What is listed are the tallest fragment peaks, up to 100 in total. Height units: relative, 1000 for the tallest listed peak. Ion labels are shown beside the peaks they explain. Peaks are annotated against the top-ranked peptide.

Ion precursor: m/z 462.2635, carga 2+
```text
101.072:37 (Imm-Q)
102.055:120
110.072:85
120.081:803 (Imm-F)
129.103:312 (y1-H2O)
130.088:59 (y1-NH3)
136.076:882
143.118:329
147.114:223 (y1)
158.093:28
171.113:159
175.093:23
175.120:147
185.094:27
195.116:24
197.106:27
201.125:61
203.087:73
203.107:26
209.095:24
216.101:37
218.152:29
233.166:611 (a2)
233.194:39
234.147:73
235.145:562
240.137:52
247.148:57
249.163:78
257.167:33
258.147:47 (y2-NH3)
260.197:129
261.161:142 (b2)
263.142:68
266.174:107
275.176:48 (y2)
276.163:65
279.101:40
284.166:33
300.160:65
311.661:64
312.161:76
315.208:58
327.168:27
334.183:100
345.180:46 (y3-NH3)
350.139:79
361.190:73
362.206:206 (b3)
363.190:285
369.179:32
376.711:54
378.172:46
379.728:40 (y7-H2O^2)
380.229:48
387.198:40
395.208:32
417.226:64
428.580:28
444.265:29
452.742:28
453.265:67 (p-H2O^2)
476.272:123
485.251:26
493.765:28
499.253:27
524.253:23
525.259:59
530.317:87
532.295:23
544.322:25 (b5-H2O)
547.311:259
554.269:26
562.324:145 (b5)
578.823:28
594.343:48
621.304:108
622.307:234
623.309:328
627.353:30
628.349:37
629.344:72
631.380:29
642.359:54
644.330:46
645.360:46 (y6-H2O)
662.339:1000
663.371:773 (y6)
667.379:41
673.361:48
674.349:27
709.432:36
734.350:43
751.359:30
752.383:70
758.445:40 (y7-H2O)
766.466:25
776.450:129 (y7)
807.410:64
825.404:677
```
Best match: FLTTVSQK, 0.90
Mods: none | Formula: C42H70N10O13 | Mass error: +0.1 ppm | Matched intensity: 31% | Backbone bonds with an ion: 6 of 7 | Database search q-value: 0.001 | Observed mass: 922.512 Da
Probably co-isolated: VYDALSEK (2+), giving b2 263.14, y3 363.19, y4 476.27, y5 547.31, y6 662.34, y7 825.40

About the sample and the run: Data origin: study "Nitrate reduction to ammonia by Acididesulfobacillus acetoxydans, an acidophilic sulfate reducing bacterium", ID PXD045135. This one is from Acididesulfobacillus acetoxydans. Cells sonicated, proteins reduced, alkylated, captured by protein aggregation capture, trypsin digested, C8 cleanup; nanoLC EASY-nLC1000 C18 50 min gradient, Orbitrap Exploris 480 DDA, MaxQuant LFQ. Conditions of this sample: strain: DSM 29876; material: cells; medium: anoxic basal medium with glycerol and yeast extract; time: mid-exponential phase; treatment: nitrate as electron acceptor (20 mM nitrate). Digested with trypsin. Fragment spectra were generated by HCD and measured on Orbitrap Exploris 480.